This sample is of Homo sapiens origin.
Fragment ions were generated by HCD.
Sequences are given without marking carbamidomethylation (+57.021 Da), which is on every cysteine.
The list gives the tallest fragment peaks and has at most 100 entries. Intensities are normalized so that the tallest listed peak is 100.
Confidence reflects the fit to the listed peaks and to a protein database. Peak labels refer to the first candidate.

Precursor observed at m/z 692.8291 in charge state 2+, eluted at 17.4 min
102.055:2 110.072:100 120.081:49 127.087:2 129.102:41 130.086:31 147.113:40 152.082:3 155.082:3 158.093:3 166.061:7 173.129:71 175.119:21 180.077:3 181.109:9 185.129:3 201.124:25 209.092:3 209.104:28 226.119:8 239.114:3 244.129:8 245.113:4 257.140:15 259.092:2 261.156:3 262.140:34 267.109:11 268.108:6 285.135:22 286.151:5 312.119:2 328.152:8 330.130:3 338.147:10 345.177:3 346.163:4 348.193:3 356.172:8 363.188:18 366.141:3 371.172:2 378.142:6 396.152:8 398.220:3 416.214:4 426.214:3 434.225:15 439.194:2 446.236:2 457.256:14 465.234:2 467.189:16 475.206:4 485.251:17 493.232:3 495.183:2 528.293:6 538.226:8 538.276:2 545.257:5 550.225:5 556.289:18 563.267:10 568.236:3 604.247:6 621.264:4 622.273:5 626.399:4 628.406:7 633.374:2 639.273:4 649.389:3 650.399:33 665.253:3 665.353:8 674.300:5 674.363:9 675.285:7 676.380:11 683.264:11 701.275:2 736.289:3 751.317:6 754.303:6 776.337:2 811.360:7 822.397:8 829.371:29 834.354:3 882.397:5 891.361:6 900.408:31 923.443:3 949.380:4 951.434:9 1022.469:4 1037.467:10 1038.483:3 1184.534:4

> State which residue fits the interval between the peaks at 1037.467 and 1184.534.
Between the peaks lies a gap of 147.067, matching phenylalanine (F), for which the residue mass is 147.068.

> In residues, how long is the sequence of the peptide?
Its length is 12 residues.

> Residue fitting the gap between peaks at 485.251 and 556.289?
The step is 71.038; alanine (A) has residue mass 71.037 and matches it.

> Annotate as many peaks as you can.
102.055,imm. E
110.072,imm. H
120.081,imm. F
129.102,y(1)-H2O
130.086,y(1)-NH3
147.113,y(1)
173.129,a(2)
181.109,internal HA-CO
201.124,b(2)
209.104,internal HA
239.114,internal HE-CO
244.129,y(2)-H2O
245.113,y(2)-NH3
257.140,internal FH-CO
259.092,internal EE
262.140,y(2)
267.109,internal HE
285.135,internal FH
312.119,internal EEA-H2O
330.130,internal EEA
338.147,y(6)-NH3^2
345.177,y(3)-H2O
346.163,y(3)-NH3
348.193,b(3)
356.172,internal FHA
363.188,y(3)
378.142,internal HEE-H2O
396.152,internal HEE
398.220,internal LFH
416.214,y(4)-H2O
434.225,y(4)
457.256,a(4)
467.189,internal AHEE
475.206,internal HAHE
485.251,b(4)
493.232,internal FHAH
528.293,a(5)
538.276,b(5)-H2O
545.257,y(5)-H2O
556.289,b(5)
563.267,y(5)
674.300,y(6)-H2O
675.285,y(6)-NH3
811.360,y(7)-H2O
822.397,b(7)
829.371,y(7)
882.397,y(8)-H2O
900.408,y(8)
923.443,a(8)
951.434,b(8)
1022.469,b(9)
1037.467,y(9)
1184.534,y(10)

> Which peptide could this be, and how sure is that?
1. SLFHAHEEATDK (confidence 0.99)